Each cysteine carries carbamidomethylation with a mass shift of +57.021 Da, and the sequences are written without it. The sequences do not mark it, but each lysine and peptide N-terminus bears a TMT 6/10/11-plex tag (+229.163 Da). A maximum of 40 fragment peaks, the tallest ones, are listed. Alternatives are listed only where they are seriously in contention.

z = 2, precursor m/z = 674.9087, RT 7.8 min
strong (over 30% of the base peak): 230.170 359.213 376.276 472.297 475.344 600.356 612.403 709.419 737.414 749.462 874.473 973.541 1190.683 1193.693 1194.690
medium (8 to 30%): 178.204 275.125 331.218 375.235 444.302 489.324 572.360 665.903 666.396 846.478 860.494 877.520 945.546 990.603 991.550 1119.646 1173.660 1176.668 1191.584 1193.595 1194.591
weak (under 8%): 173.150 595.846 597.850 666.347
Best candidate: ELQHHVK
Conf.: 0.99
Mods: only the fixed ones | Elemental formula: C55[13C]8H103N15[15N]2O15 | Error: -0.0 ppm | Intensity explained: 76% | Cleavages seen: 6 of 6 | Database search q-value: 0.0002 | Protein match: Acyl-coenzyme A synthetase ACSM1, mitochondrial (Acsm1, Q91VA0) | Taxon: Mus musculus | Observed mass: 1347.803 Da
Assignments: 376.276 [y1], 475.344 [y2], 612.403 [y3], 749.462 [y4], 375.235 [y4^2], 877.520 [y5], 990.603 [y6], 359.213 [b1], 472.297 [b2], 600.356 [b3], 737.414 [b4], 874.473 [b5], 973.541 [b6], 860.494 [y5-NH3], 331.218 [a1], 444.302 [a2], 572.360 [a3], 709.419 [a4], 846.478 [a5], 945.546 [a6], 665.903 [prec-H2O^2], 666.396 [prec-NH3^2], 275.125 [int HH], 230.170 [intact tag]

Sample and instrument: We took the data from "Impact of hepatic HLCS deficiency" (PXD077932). Sample organism: Mus musculus. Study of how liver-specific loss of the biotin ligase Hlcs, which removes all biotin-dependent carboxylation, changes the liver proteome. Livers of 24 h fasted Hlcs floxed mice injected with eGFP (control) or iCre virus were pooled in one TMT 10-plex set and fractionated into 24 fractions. The sample: run type: fraction series; material: liver; genotype: Hlcs floxed; time: 24 h fasted; tmt mix: eGFP-injected control and iCre-injected Hlcs liver knockout; fraction: 1. Cleaved with trypsin. MS/MS on Orbitrap Fusion Lumos, fragmentation by HCD.